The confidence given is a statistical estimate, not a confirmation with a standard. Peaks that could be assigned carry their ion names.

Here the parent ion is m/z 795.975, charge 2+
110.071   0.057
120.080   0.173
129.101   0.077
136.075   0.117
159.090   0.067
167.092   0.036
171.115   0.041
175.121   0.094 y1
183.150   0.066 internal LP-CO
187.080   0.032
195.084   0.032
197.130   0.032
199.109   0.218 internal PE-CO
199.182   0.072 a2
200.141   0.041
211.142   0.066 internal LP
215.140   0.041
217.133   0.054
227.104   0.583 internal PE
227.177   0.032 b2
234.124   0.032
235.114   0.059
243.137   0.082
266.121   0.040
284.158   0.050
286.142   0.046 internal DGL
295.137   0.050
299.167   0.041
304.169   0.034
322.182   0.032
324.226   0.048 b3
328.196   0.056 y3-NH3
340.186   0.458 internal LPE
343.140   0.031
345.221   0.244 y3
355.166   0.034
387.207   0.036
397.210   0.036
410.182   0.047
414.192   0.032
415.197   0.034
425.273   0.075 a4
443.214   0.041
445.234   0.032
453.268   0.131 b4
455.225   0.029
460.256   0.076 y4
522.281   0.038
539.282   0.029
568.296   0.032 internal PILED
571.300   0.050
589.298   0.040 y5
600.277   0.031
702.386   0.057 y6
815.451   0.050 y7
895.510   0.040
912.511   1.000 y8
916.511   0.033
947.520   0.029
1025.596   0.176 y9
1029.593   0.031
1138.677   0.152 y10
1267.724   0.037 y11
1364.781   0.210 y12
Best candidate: ILPEIIPILEDGLR
Posterior probability: 0.99
Other contenders: none
Modified residues: none | Theoretical neutral mass: 1589.9392 Da | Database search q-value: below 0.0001 | Organism: Oryctolagus cuniculus | Residues the ladder does not order: G12-L13

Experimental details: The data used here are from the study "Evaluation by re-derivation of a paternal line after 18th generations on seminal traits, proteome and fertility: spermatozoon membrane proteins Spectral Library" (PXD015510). The biological source of the sample is Oryctolagus cuniculus cuniculus. The sample: strain: paternal line R; material: spermatozoa. Protease: trypsin. The experiment used TripleTOF 5600 as its mass spectrometer.